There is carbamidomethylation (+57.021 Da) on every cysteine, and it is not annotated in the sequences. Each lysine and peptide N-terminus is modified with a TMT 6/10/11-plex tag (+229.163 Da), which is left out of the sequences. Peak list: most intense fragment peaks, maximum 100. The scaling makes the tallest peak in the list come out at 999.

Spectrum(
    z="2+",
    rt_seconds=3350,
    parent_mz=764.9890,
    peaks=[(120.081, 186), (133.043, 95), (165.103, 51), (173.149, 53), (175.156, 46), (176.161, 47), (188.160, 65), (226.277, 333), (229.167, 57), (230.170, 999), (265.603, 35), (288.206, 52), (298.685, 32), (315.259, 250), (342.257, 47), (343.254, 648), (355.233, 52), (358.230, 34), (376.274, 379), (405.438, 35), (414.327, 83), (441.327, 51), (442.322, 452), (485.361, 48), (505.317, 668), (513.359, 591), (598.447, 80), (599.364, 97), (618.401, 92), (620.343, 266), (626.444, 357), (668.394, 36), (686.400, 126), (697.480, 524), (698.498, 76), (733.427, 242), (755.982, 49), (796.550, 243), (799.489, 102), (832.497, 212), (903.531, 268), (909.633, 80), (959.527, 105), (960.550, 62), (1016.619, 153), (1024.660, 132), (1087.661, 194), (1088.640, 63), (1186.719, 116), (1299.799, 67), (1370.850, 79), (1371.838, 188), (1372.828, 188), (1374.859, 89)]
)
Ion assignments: 376.274 [y1+ +K]; 505.317 [y2+ +E]; 620.343 [y3+ +D]; 733.427 [y4+ +I]; 832.497 [y5+ +V]; 903.531 [y6+ +A]; 1016.619 [y7+ +L]; 1087.661 [y8+ +A]; 1186.719 [y9+ +V]; 343.254 [b1+ +L]; 442.322 [b2+ +V]; 513.359 [b3+ +A]; 626.444 [b4+ +L]; 697.480 [b5+ +A]; 796.550 [b6+ +V]; 909.633 [b7+ +I]; 1024.660 [b8+ +D]; 315.259 [a1+]; 414.327 [a2+]; 485.361 [a3+]; 598.447 [a4+]; 755.982 [prec-H2O++]; 355.233 [int(VALA)]; 230.170 [intact tag]
Candidate sequences:
* LVALAVIDEK - 0.99
Modifications: only the fixed ones
Elemental formula: C65[13C]8H127N13[15N]2O19
Calculated mass: 1527.9642 Da
Mass error: -0.5 ppm
Share of listed intensity explained: 73%
Bonds covered: 9 of 9
From protein: Protein disulfide-isomerase TMX3 (TMX3, Q96JJ7)
Position in protein: 248-257
Protein's organism: Homo sapiens

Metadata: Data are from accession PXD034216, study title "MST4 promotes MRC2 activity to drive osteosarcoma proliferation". Sample origin: Homo sapiens. Proteolytic enzyme: trypsin. Mass spectrometer: Orbitrap Fusion. Fragmentation method: HCD.